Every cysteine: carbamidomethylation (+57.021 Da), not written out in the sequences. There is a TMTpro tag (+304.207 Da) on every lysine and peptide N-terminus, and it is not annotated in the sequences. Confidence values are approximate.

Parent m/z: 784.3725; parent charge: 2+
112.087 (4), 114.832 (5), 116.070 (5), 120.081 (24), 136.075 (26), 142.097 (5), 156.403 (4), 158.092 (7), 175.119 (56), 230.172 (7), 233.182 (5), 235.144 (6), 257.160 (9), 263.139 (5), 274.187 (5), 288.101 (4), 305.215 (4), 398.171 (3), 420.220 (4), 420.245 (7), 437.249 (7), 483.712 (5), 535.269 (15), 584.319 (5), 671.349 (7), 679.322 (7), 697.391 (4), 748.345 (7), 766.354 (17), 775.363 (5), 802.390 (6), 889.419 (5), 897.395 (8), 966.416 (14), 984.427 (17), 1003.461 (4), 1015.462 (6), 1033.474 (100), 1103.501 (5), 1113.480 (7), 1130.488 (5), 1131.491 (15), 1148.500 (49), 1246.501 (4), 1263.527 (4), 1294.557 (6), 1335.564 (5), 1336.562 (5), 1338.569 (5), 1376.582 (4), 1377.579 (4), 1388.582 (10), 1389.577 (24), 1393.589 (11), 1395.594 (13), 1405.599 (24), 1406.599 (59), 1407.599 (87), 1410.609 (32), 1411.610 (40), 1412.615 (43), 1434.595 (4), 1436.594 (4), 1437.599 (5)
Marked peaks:
- 175.119: y1
- 274.187: y2
- 437.249: y3
- 584.319: y4
- 671.349: y5
- 802.390: y6
- 889.419: y7
- 1033.474: y9
- 1148.500: y10
- 420.245: b1
- 535.269: b2
- 679.322: b4
- 766.354: b5
- 897.395: b6
- 984.427: b7
- 1131.491: b8
- 1294.557: b9
- 158.092: y1-NH3
- 257.160: y2-NH3
- 420.220: y3-NH3
- 1015.462: y9-H2O
- 1130.488: y10-H2O
- 748.345: b5-H2O
- 966.416: b7-H2O
- 1113.480: b8-H2O
- 1103.501: a8
- 775.363: p-H2O^2+
- 235.144: internal YV-CO
- 263.139: internal YV
- 398.171: internal SFY
- 112.087: imm R-NH3
- 120.081: imm F
- 136.075: imm Y
- 305.215: cleaved tag
Candidate: DDGSSMSFYVR
Confidence: almost certain, 99%
Runners-up: n/a
Modified residues: only the fixed ones
Elemental formula: C61[13C]7H103N15[15N]2O23S
Backbone bonds with an ion: 9 of 10
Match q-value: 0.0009
Source protein: Telomeric repeat-binding factor 2-interacting protein 1 (TERF2IP, Q9NYB0)

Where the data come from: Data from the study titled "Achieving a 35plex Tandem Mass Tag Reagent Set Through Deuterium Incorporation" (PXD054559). Organism(s): Homo sapiens. Experimental condition: material: cells. Cleavage enzyme: trypsin. Tandem mass spectra were obtained by HCD.